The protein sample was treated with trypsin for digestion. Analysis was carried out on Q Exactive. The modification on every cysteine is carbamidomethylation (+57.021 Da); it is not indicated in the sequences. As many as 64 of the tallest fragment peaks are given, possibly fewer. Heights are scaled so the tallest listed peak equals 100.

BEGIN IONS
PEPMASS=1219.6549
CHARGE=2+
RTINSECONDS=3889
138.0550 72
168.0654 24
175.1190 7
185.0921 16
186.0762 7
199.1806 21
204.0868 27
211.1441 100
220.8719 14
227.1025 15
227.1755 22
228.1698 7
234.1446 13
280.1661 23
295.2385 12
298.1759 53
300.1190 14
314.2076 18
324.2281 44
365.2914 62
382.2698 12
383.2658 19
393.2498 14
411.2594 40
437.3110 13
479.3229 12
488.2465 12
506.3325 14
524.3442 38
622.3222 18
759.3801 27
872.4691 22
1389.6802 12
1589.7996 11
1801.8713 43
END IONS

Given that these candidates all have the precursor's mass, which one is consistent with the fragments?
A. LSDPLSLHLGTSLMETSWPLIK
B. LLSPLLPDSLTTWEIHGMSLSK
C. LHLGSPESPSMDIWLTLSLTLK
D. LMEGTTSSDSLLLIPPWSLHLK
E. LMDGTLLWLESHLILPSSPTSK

Select B (LLSPLLPDSLTTWEIHGMSLSK).

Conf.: 0.99
Assignments: 199.1806 [a2], 227.1755 [b2], 234.1446 [y2], 280.1661 [int. LSP-H2O], 298.1759 [int. LSP], 300.1190 [int. PDS], 314.2076 [b3], 324.2281 [int. PLL], 383.2658 [a4], 393.2498 [b4-H2O], 411.2594 [b4], 506.3325 [b5-H2O], 524.3442 [b5], 622.3222 [y6], 759.3801 [y7], 872.4691 [y8], 1389.6802 [y12], 1589.7996 [y14], 1801.8713 [y16]